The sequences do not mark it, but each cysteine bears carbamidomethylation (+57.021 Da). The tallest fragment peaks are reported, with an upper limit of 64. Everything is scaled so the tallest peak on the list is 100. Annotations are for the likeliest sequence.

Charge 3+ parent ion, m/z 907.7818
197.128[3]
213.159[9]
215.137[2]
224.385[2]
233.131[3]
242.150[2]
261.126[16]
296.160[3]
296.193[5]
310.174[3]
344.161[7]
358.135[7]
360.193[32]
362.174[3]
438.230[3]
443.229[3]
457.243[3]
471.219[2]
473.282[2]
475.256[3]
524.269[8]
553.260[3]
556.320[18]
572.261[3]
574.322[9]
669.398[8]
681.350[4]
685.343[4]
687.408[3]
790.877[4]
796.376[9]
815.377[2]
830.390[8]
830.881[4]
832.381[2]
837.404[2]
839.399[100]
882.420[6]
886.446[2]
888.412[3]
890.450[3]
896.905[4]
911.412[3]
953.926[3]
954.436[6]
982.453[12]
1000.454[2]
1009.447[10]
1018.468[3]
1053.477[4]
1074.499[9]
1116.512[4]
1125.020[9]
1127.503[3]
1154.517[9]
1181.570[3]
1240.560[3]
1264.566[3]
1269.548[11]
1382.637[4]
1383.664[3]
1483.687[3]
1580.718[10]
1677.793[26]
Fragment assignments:
* 310.174 = y2 +YK
* 438.230 = y3 +Q
* 553.260 = y4 +D
* 681.350 = y5 +K
* 796.376 = y6 +D
* 911.412 = y7 +D
* 982.453 = y8 +A
* 1053.477 = y9 +A
* 1154.517 = y10 +T
* 1269.548 = y11 +D
* 1382.637 = y12 +L
* 1483.687 = y13 +T
* 1580.718 = y14 +P
* 790.877 = y14++
* 1677.793 = y15 +P
* 839.399 = y15++
* 896.905 = y16++ +D
* 953.926 = y17++ +N
* 1074.499 = y19++ +LQ
* 1125.020 = y20++ +T
* 1181.570 = y21++ +L
* 213.159 = b2 +VL
* 360.193 = b3 +M[Oxidation]
* 473.282 = b4 +L
* 574.322 = b5 +T
* 687.408 = b6 +L
* 830.390 = y15-H2O++
* 830.881 = y15-NH3++
* 888.412 = y16-NH3++
* 1009.447 = y18-NH3++
* 1116.512 = y20-NH3++
* 296.193 = b3-CH4SO
* 556.320 = b5-H2O
* 669.398 = b6-H2O
* 886.446 = p-CH4SO+++
* 197.128 = internal LT-H2O
* 215.137 = internal LT
* 233.131 = internal LM[Oxidation]-CO
* 242.150 = internal LQ
* 261.126 = internal LM[Oxidation]
* 296.160 = internal PPT
* 344.161 = internal M[Oxidation]LT-H2O
* 358.135 = internal QND
* 362.174 = internal M[Oxidation]LT
* 471.219 = internal LQND
* 475.256 = internal LM[Oxidation]LT
* 524.269 = internal PPTLD
Candidate peptides:
1) VLM[Oxidation]LTLQNDPPTLDTAADDKDQYK, high
PTMs: oxidation on M3 | Elemental formula: C117H189N29O43S | Theoretical neutral mass: 2720.3215 Da | Precursor error: +0.8 ppm | Share of listed intensity explained: 89% | Bonds covered: 21 of 23 | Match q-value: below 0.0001 | Stretches of unproven order: V1-L2, Y23-K24

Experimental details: The sample was obtained from Nasonia vitripennis. The protease here was trypsin. Source instrument: Q Exactive HF.